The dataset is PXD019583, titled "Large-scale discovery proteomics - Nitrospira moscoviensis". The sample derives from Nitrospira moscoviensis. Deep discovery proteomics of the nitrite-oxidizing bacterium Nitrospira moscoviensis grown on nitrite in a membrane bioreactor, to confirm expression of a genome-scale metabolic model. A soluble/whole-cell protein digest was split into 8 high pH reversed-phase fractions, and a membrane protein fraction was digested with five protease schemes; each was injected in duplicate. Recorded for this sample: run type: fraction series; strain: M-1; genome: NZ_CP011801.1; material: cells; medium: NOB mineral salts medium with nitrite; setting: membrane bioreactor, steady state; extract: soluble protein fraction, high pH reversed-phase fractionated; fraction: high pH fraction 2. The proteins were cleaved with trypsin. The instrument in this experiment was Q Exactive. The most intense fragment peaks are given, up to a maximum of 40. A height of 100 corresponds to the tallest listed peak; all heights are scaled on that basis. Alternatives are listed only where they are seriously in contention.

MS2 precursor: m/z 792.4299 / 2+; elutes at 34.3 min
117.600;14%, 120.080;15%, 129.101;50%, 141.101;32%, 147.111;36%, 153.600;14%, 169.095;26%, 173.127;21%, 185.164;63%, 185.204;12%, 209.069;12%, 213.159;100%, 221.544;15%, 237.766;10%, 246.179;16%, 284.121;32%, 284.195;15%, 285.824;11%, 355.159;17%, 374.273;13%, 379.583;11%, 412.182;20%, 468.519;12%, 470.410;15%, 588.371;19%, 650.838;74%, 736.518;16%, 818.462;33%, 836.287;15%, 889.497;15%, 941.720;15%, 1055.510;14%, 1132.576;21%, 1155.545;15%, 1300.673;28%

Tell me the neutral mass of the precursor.
From (m/z − 1.00728) × 2 we get 1582.845 Da.

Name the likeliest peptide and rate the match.
VLAPADQATEVDKVK
Reliability: 0.99

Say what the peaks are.
b2: 213.16
y12(2+): 650.84
a2: 185.16
y1-H2O: 129.10
y1: 147.11
y7: 818.46
internal-PAD: 284.12
internal-AP-CO: 141.10
y12: 1300.67
internal-AP: 169.10
y10: 1132.58
internal-PADQ: 412.18
y5: 588.37
internal-APAD: 355.16
y2: 246.18
b3: 284.20
y8: 889.50
y3: 374.27

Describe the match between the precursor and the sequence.
The m/z should be 792.4356 in theory, so the error is -7.2 ppm.